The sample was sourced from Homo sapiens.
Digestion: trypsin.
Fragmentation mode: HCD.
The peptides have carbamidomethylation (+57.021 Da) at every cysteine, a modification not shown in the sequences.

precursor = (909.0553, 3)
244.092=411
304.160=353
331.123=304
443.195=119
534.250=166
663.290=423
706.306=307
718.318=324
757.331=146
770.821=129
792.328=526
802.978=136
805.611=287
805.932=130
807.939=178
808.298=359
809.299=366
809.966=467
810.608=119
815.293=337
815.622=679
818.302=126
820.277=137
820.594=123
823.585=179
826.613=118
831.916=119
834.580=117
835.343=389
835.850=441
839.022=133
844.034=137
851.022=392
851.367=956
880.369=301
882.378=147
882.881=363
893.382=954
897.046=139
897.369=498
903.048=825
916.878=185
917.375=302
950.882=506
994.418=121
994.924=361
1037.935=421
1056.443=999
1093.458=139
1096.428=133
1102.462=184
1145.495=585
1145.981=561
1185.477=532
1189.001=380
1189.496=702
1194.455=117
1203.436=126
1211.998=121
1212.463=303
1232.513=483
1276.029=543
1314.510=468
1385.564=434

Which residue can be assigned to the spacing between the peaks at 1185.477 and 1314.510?
The difference is 129.033, which corresponds to glutamate (E), residue mass 129.043.

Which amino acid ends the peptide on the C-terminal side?
Arginine (R).

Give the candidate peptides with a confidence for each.
SSSSSSQSSHSYKAEEYTEETEER (0.99)

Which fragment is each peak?
b3-H2O+ 244.092; y2+ 304.160; b4-H2O+ 331.123; y4+ 534.250; y5+ 663.290; b14++ 706.306; y12++ 757.331; b15++ 770.821; y6+ 792.328; b9-NH3+ 808.298; b9-NH3+ 13C 809.299; b16++ 835.343; b16++ 13C 835.850; y22+++ 851.022; y14++ 882.378; y7+ 893.382; p-H2O+++ 903.048; b17++ 916.878; b17++ 13C 917.375; y16++ 994.418; y17++ 1037.935; y8+ 1056.443; y18-NH3++ 1093.458; b20++ 1096.428; y19++ 1145.495; y9+ 1185.477; y20++ 1189.001; y20++ 13C 1189.496; b12-H2O+ 1194.455; b12+ 1212.463; y21++ 1232.513; b23++ 1276.029; y10+ 1314.510; y11+ 1385.564